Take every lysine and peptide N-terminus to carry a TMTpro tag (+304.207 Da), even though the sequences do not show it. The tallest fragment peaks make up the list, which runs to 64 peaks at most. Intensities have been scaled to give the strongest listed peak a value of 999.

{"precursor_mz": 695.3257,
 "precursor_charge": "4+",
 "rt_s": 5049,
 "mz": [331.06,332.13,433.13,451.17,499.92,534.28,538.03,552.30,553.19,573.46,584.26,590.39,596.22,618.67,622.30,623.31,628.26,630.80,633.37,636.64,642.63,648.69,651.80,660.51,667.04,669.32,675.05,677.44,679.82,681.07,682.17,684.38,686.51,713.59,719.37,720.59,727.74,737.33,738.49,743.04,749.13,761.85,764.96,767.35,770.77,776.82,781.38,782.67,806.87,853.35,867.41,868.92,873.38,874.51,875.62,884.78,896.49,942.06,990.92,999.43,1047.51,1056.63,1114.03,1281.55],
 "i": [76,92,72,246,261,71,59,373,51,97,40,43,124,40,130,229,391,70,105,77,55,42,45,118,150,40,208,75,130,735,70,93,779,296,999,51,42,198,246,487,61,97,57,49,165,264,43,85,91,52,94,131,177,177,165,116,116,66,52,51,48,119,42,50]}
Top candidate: no peptide assigned
Measured neutral mass: 2777.274 Da

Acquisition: In terms of species, the sample is from Mus musculus. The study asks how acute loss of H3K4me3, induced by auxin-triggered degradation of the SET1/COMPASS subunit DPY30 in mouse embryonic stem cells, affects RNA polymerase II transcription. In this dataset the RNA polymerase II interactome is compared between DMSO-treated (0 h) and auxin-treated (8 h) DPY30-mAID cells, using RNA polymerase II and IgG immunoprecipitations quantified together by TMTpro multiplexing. Sample details: strain: E14 embryonic stem cells, DPY30-mAID; material: cells; extract: immunoprecipitate; mixed conditions: vehicle (DMSO) 0 h and auxin 8 h; anti-RNA polymerase II and IgG control pull-downs. The proteins had been digested by trypsin. Instrument used: Orbitrap Fusion Lumos. Fragmentation used: CID. Low-resolution MS/MS; allow 0.5 m/z on fragment masses.